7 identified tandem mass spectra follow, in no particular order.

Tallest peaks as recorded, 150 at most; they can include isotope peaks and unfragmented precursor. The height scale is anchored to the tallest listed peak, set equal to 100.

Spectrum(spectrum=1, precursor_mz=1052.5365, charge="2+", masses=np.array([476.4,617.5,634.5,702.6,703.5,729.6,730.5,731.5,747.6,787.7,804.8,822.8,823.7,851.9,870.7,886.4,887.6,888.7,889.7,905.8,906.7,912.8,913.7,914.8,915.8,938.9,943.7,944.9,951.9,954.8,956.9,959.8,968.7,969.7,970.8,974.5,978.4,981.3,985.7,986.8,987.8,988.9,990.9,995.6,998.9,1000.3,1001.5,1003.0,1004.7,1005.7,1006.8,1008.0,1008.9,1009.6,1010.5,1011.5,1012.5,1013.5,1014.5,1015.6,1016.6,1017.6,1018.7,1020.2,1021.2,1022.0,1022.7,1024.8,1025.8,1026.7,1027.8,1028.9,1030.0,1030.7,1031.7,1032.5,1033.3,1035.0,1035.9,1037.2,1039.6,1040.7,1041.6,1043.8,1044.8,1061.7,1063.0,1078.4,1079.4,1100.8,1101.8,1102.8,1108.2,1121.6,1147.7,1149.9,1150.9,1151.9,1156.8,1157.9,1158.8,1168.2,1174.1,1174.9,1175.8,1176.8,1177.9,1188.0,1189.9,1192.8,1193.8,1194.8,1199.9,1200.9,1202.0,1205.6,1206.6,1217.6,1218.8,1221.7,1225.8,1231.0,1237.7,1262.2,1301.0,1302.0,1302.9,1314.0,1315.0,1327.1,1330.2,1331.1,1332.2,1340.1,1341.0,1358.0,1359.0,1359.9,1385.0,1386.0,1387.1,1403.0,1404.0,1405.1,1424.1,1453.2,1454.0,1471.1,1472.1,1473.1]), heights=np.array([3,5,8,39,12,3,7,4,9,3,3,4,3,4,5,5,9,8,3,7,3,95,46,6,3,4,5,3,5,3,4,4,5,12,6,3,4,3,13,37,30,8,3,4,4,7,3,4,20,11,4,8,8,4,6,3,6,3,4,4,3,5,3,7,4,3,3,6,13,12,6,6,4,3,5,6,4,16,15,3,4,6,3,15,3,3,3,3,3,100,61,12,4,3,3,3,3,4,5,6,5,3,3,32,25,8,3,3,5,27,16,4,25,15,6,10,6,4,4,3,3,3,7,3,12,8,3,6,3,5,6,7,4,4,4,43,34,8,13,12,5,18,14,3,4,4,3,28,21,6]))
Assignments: y4 = 476.4; y6 = 702.6; y8 = 912.8; y9 = 1043.8; y10 = 1100.8; y11 = 1199.9; y12 = 1301.0; y13 = 1358.0; y14 = 1471.1; b6 = 634.5; b7 = 747.6; b9 = 905.8; b10 = 1004.7; b11 = 1061.7; b12 = 1192.8; b14 = 1403.0; y9-H2O = 1025.8; b6-NH3 = 617.5; b7-H2O = 729.6; b7-NH3 = 730.5; b9-H2O = 887.6; b10-H2O = 986.8; b12-H2O = 1174.9; b14-H2O = 1385.0; y6 isotope = 703.5; b7-NH3 isotope = 731.5; b9 isotope = 906.7; y8 isotope = 913.7; b10 isotope = 1005.7; y10 isotope = 1101.8; b12 isotope = 1193.8; y11 isotope = 1200.9; y12 isotope = 1302.0; y13 isotope = 1359.0; b14-H2O isotope = 1386.0; b14 isotope = 1404.0; y14 isotope = 1472.1
First choice: AFSDNVLGTVGMPLPETEVK (prob. 90%)
Modifications: none
Neutral mass: 2103.058 Da
Residues whose order the peaks leave open: A1-V6, P13-L14, P15-E16, T17-K20

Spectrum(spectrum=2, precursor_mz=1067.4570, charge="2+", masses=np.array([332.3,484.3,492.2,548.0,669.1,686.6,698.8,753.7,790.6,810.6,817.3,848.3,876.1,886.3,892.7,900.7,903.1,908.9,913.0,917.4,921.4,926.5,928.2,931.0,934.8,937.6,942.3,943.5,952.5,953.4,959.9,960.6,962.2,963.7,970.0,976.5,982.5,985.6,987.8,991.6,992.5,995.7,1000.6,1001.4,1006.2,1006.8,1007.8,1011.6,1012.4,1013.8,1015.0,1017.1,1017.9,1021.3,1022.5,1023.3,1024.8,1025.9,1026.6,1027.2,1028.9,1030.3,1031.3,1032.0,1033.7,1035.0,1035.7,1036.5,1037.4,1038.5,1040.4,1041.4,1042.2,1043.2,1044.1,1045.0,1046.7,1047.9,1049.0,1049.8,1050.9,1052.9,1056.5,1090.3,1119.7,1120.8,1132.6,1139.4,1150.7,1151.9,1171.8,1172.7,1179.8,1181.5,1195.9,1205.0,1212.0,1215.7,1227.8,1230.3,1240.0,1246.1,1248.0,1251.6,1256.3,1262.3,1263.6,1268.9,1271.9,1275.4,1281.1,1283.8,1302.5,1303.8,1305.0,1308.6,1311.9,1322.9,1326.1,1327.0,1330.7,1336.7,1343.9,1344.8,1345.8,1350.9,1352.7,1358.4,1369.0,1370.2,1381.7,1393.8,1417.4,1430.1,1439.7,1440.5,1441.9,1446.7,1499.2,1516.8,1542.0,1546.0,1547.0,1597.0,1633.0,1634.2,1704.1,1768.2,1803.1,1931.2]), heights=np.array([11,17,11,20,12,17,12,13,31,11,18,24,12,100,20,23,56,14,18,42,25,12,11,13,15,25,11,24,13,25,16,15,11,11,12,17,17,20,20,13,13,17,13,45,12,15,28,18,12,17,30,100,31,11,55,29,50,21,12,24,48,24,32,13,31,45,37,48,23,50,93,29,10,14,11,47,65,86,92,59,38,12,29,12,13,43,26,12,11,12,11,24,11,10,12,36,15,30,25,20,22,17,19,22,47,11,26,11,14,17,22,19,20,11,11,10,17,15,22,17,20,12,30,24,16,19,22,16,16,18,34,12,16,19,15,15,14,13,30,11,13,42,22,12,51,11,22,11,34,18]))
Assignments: y3 = 332.3; y7 = 790.6; y8 = 937.6; y9 = 1024.8; y10 = 1171.8; y12 = 1343.9; y14 = 1546.0; y15 = 1633.0; y15++ = 817.3; y16 = 1704.1; y17++ = 903.1; b10 = 963.7; b17 = 1803.1; b18 = 1931.2; y6-NH3 = 686.6; y9-NH3 = 1007.8; b12-H2O = 1179.8; b15-H2O = 1542.0; y9 isotope = 1025.9; y14 isotope = 1547.0; y15 isotope = 1634.2
First choice: ETVTASSDGDM[Oxidation]SFSQGWQGK (prob. 90%)
Modifications: oxidation on M11
Neutral mass: 2132.899 Da
Residues whose order the peaks leave open: E1-V3, S7-D8, G9-D10, S14-W17, G19-K20

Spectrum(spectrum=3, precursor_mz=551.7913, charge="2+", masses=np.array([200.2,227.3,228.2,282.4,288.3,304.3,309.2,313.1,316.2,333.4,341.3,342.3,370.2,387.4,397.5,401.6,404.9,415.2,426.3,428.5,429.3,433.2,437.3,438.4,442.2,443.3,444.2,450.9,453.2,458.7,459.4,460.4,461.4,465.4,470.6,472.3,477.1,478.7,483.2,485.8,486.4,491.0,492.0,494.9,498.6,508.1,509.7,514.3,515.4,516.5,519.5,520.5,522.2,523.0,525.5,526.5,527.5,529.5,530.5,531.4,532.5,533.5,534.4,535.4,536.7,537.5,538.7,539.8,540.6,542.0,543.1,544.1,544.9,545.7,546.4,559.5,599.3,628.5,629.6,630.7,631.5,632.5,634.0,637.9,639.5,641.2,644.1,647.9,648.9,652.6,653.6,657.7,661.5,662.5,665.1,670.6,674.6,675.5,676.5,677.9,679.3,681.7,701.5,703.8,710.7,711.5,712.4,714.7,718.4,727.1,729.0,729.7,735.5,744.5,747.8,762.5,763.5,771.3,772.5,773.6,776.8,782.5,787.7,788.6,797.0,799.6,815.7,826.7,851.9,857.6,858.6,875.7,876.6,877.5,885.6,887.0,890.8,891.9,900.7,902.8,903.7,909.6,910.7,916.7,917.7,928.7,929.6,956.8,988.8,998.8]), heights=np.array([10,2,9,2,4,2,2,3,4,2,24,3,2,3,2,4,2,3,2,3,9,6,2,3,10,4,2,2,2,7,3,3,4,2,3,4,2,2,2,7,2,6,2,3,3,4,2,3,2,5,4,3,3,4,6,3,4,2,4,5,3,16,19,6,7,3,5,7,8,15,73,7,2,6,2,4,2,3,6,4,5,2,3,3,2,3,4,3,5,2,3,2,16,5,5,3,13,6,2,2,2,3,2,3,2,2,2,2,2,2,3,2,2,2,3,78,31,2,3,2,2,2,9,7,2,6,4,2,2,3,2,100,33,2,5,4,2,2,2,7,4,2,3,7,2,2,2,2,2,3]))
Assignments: y2 = 304.3; y3 = 433.2; y4 = 546.4; y5 = 661.5; y6 = 762.5; y7 = 875.7; b2 = 228.2; b3 = 341.3; b4 = 442.2; b6 = 670.6; b7 = 799.6; b8 = 928.7; y7-H2O++ = 429.3; a2 = 200.2; parent-H2O++ = 543.1; y5 isotope = 662.5; y6 isotope = 763.5; y7 isotope = 876.6
First choice: NLLTDLEER (prob. 99%)
Modifications: none
Neutral mass: 1101.568 Da
Residues whose order the peaks leave open: N1-L2

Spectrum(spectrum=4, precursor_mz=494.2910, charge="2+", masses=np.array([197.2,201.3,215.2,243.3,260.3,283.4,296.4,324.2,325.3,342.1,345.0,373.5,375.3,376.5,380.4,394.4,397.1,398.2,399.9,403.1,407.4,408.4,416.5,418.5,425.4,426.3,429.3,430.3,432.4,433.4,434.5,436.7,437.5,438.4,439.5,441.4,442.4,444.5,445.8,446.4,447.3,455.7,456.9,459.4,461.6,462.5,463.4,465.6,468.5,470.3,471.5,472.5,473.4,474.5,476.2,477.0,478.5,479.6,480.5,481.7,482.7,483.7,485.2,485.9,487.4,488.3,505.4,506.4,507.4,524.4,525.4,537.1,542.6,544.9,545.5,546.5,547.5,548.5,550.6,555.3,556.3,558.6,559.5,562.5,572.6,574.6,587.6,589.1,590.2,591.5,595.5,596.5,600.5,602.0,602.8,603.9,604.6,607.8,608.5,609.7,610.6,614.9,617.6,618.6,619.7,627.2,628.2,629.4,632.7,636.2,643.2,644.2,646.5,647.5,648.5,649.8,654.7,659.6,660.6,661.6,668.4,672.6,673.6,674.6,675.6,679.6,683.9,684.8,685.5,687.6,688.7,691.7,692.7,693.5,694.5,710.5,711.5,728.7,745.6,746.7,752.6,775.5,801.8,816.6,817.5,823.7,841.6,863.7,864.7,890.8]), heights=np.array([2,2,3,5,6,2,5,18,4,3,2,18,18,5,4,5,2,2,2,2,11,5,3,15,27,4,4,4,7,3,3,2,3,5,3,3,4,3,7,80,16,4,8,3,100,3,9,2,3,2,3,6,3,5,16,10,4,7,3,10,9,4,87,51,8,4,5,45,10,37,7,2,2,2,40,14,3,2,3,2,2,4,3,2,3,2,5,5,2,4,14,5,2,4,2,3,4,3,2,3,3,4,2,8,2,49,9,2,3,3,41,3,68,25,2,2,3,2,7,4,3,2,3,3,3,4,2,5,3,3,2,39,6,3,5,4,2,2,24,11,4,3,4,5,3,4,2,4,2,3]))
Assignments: y2 = 260.3; y3 = 375.3; y4 = 446.4; y5 = 545.5; y6 = 646.5; y7 = 745.6; y7++ = 373.5; b3-H2O = 324.2; b4-H2O = 425.4; b5-H2O = 524.4; b6-H2O = 595.5; b7-H2O = 710.5; parent-H2O++ = 485.2; y3 isotope = 376.5; b4-H2O isotope = 426.3; y4 isotope = 447.3; b5-H2O isotope = 525.4; y5 isotope = 546.5; b6-H2O isotope = 596.5; y6 isotope = 647.5; b7-H2O isotope = 711.5; y7 isotope = 746.7
First choice: EIVTVADLK (prob. 99%)
Modifications: none
Neutral mass: 986.567 Da
Residues whose order the peaks leave open: E1-I2, L8-K9

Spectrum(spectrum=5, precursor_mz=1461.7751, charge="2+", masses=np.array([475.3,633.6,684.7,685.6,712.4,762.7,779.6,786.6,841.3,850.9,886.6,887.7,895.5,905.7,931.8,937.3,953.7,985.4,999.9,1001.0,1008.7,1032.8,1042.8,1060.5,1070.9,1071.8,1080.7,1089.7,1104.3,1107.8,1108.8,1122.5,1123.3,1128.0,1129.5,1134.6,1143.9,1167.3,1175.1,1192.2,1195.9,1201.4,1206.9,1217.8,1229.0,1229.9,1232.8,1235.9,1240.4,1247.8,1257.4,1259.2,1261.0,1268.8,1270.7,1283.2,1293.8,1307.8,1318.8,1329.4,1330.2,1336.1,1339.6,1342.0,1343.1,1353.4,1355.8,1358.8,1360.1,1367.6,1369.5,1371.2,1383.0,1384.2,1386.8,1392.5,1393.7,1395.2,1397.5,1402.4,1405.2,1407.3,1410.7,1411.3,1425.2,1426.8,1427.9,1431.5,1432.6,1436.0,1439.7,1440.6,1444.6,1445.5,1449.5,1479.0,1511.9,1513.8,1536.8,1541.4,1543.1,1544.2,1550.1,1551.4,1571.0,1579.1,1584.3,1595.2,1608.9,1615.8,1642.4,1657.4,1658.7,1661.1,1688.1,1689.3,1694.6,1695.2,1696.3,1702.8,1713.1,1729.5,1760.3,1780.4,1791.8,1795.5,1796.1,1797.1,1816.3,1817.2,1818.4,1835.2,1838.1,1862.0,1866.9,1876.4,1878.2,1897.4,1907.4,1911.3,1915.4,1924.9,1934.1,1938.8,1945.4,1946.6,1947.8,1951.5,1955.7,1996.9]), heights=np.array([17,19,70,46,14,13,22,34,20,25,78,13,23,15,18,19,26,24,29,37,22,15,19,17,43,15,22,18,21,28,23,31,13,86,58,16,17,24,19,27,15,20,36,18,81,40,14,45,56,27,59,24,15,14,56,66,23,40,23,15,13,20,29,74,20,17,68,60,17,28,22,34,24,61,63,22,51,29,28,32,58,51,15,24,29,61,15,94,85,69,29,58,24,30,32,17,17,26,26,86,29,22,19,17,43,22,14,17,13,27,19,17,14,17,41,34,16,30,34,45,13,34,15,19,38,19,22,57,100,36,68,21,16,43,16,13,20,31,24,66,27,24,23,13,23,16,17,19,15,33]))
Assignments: y6 = 684.7; y9 = 999.9; y10 = 1070.9; y11 = 1128.0; y12 = 1229.0; y13 = 1342.0; y17 = 1688.1; y19 = 1816.3; y20 = 1915.4; b9 = 1008.7; b10 = 1107.8; b12 = 1235.9; b13 = 1383.0; b17 = 1695.2; b18 = 1796.1; b10-H2O = 1089.7; b12-H2O = 1217.8; b14-H2O = 1436.0; b19-H2O = 1835.2; y10 isotope = 1071.8; b10 isotope = 1108.8; y12 isotope = 1229.9; y13 isotope = 1343.1; b17 isotope = 1696.3; y19 isotope = 1817.2
First choice: DLYDSETALVGAFAGALTGALTTPLDVIK (prob. 90%)
Modifications: none
Neutral mass: 2921.536 Da
Residues whose order the peaks leave open: D1-L9, G11-A12, A14-A16, L21-T23, P24-K29

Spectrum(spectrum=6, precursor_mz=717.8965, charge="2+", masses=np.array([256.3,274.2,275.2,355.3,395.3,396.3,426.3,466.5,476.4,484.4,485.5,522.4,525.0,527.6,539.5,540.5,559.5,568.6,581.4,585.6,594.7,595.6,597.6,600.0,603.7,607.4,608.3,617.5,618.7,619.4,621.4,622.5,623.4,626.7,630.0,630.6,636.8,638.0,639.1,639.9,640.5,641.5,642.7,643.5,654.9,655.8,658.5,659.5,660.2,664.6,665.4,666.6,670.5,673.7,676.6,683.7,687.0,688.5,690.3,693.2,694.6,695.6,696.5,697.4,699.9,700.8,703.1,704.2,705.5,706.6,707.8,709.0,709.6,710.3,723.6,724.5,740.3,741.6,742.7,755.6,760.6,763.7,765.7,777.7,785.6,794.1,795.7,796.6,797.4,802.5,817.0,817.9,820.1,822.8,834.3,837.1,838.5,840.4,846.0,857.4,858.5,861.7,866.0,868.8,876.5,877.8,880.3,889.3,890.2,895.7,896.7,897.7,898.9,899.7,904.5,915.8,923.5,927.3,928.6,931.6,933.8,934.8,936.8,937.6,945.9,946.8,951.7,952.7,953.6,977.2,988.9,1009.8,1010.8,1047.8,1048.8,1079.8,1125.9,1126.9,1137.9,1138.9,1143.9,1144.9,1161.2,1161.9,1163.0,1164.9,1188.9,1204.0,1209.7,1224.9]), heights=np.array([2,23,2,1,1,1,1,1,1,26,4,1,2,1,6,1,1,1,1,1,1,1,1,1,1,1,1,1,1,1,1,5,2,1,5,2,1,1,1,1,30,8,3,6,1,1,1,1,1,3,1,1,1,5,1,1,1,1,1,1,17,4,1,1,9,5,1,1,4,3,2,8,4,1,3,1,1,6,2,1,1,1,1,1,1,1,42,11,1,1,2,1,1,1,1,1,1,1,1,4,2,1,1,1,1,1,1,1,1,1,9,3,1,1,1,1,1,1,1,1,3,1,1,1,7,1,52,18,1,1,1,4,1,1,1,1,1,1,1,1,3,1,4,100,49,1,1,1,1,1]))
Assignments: y3 = 274.2; y5 = 484.4; y7 = 694.6; y8 = 795.7; y9 = 896.7; y10 = 1009.8; b5 = 539.5; b6 = 640.5; b7 = 741.6; b9 = 951.7; b11 = 1161.9; b6-H2O = 622.5; b7-H2O = 723.6; b9-H2O = 933.8; b11-H2O = 1143.9; parent-H2O++ = 709.0; y5 isotope = 485.5; b5 isotope = 540.5; b6 isotope = 641.5; y7 isotope = 695.6; b7 isotope = 742.7; y8 isotope = 796.6; y9 isotope = 897.7; b9-H2O isotope = 934.8; b9 isotope = 952.7; y10 isotope = 1010.8; b11-H2O isotope = 1144.9; b11 isotope = 1163.0
First choice: APEQLTTPLPLPSA (prob. 99%)
Modifications: none
Neutral mass: 1433.778 Da
Residues whose order the peaks leave open: A1-Q4, P8-L9, P10-L11, P12-A14

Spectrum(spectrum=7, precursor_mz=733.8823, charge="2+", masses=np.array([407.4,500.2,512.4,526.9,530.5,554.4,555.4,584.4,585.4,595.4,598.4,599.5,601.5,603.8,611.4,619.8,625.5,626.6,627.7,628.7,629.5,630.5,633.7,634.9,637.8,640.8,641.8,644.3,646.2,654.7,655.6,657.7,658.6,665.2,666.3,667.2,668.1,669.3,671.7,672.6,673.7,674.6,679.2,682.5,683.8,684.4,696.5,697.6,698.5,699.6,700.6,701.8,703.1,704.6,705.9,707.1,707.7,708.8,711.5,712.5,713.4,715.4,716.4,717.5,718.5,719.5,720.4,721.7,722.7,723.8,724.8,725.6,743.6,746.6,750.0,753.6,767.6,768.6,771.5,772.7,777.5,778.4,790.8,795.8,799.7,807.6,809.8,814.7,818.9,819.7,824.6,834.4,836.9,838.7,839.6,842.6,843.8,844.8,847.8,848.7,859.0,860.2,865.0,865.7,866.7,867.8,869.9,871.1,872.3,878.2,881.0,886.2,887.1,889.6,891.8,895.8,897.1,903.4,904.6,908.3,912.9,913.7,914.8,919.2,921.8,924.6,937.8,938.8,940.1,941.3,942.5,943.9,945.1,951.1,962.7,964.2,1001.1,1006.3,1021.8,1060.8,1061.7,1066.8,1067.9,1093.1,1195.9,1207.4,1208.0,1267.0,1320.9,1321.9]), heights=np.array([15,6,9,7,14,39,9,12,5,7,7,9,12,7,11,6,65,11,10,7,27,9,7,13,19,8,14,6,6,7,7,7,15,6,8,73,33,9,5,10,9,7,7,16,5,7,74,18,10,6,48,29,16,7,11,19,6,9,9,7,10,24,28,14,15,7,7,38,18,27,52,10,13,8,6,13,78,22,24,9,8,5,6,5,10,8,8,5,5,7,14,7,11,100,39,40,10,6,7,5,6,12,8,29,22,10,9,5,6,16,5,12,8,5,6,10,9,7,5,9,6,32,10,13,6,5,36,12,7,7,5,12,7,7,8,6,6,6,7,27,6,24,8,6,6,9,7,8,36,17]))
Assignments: y3 = 407.4; y4 = 554.4; y5 = 625.5; y6 = 696.5; y7 = 767.6; y8 = 838.7; y9 = 937.8; y10 = 1066.8; y11 = 1195.9; b5 = 530.5; b6 = 629.5; b7 = 700.6; b8 = 771.5; b9 = 842.6; b10 = 913.7; b11 = 1060.8; b13 = 1320.9; b5-H2O = 512.4; b6-H2O = 611.4; b7-H2O = 682.5; b8-H2O = 753.6; b9-H2O = 824.6; a6 = 601.5; parent-H2O++ = 724.8; y4 isotope = 555.4; y5 isotope = 626.6; b6 isotope = 630.5; y6 isotope = 697.6; y7 isotope = 768.6; y8 isotope = 839.6; b10 isotope = 914.8; y9 isotope = 938.8; b11 isotope = 1061.7; y10 isotope = 1067.9; b13 isotope = 1321.9
First choice: VTAEEVAAAAM[Oxidation]FLK (prob. 99%)
Modifications: oxidation on M11
Neutral mass: 1465.750 Da
Residues whose order the peaks leave open: V1-A3, F12-L13

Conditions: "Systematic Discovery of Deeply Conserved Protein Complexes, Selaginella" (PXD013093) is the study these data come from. The sample under study is from Selaginella moellendorffii. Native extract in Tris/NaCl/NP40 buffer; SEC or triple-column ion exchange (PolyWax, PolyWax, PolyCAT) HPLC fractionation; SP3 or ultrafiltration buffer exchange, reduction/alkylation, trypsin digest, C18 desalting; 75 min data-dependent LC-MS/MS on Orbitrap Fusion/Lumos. Proteins were cut into peptides with trypsin. MS instrument: Orbitrap Fusion Lumos. Fragments were measured at unit resolution, so match them within 0.5 m/z.